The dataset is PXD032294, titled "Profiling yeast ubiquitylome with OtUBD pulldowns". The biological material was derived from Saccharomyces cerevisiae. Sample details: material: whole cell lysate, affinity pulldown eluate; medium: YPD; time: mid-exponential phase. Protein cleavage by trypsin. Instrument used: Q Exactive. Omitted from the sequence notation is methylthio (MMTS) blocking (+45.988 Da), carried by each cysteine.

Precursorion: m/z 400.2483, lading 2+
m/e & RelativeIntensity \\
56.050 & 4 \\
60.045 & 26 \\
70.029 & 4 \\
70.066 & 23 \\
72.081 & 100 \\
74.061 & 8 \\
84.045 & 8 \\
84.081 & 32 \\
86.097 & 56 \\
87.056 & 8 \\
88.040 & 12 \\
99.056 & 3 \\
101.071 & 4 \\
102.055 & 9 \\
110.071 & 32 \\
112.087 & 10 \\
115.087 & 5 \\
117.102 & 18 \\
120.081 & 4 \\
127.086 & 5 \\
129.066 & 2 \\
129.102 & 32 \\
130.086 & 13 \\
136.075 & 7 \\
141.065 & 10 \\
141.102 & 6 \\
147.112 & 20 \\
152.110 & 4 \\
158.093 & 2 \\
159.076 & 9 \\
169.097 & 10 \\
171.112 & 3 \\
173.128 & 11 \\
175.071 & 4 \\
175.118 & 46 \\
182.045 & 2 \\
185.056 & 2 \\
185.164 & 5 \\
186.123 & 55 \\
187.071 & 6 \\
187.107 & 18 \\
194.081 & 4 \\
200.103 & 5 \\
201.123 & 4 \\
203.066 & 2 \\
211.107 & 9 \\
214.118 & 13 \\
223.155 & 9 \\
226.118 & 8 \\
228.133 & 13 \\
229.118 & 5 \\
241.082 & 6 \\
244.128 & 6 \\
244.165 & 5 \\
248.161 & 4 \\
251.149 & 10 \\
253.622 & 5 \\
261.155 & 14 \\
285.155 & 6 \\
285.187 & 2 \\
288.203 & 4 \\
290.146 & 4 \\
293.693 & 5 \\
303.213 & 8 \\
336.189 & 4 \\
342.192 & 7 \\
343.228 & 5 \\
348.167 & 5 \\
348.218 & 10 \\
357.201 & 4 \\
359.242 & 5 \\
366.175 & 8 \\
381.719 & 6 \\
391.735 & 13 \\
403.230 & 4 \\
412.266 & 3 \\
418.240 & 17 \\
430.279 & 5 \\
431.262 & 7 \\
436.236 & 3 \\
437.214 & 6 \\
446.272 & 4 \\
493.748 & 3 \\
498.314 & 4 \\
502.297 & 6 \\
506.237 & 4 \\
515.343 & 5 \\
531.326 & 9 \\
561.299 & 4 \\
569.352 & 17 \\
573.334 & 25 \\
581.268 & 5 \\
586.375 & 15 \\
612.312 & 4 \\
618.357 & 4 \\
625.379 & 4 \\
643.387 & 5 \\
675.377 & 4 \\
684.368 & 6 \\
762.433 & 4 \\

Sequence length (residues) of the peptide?
7 residues long.

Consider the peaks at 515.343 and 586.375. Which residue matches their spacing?
The two peaks differ by 71.032; this matches alanine (A), residue mass 71.037.

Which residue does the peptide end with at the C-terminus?
R = arginine.

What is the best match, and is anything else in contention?
1) NVAALRR 90%

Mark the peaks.
72.081 immonium V, 86.097 immonium L/I, 186.123 a2, 175.118 y1, 569.352 y5-NH3, 586.375 y5, 214.118 b2, 391.735 prec-NH3++, 112.087 immonium R-NH3, 87.056 a1, 285.155 b3, 293.693 y5++, 515.343 y4, 343.228 y6++, 498.314 y4-NH3, 625.379 b6, 412.266 int(AALR), 158.093 y1-NH3

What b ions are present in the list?
b2, b3 and b6.

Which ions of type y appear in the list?
y1, y4, y5 and y6.

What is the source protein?
Ubiquitin domain-containing protein DSK2 (DSK2, P48510), residues 350 to 356.

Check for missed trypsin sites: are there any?
1 skipped, after R6.